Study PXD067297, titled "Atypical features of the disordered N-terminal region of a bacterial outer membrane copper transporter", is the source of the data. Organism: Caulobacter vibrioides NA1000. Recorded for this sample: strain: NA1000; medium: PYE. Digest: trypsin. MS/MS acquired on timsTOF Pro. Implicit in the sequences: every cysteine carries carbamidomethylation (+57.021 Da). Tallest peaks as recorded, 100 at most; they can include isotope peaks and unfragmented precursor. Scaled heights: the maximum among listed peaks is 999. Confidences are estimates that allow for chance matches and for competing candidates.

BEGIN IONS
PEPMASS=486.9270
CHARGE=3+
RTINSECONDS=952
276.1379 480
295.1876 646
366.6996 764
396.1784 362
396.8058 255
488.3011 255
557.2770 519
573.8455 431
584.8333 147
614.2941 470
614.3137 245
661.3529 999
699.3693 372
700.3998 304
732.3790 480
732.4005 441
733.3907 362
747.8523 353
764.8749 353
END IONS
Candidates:
1. TGRGGQGLAAQDLSK: 0.90
Mods: none
Explained intensity: 39%
Cleavages seen: 4 of 14
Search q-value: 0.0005
Protein match: DNA gyrase subunit A (gyrA, A0A0H3C8L4)
Assignments: y7++ at 366.6996 | b6 at 557.2770 | b7 at 614.2941 | y6 at 661.3529 | y7 at 732.3790